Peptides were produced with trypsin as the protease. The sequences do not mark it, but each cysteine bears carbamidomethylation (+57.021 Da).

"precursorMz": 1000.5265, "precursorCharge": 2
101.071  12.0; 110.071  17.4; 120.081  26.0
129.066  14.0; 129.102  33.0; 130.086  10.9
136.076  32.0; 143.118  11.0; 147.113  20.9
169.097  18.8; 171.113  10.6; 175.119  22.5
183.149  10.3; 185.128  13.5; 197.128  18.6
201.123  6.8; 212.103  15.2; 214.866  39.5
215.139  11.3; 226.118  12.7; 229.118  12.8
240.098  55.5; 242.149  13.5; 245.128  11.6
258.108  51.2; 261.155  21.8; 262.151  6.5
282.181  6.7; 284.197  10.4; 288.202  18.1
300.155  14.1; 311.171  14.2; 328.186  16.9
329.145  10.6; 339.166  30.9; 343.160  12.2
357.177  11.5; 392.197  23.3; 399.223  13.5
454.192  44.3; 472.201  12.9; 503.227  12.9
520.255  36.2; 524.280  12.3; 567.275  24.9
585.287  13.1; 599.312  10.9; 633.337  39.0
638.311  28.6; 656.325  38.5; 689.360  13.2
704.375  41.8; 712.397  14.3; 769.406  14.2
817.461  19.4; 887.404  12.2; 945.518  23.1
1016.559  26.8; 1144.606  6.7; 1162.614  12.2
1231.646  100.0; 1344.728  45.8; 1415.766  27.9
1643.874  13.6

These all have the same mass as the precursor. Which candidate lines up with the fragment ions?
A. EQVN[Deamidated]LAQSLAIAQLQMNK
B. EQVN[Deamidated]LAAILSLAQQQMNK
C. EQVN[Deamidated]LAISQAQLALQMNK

It's C: EQVN[Deamidated]LAISQAQLALQMNK.

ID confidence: secure
Fragment ions: 147.113: y1; 261.155: y2; 392.197: y3; 520.255: y4; 633.337: y5; 704.375: y6; 817.461: y7; 945.518: y8; 1016.559: y9; 1144.606: y10; 1231.646: y11; 1344.728: y12; 1415.766: y13; 1643.874: y15; 258.108: b2; 357.177: b3; 472.201: b4; 585.287: b5; 656.325: b6; 769.406: b7; 129.102: y1-H2O; 130.086: y1-NH3; 503.227: y4-NH3; 240.098: b2-H2O; 339.166: b3-H2O; 454.192: b4-H2O; 567.275: b5-H2O; 638.311: b6-H2O; 185.128: internal-LA; 201.123: internal-IS; 229.118: internal-N[Deamidated]L; 242.149: internal-QL; 300.155: internal-N[Deamidated]LA; 328.186: internal-VN[Deamidated]L; 343.160: internal-QVN[Deamidated]; 399.223: internal-VN[Deamidated]LA; 101.071: imm. Q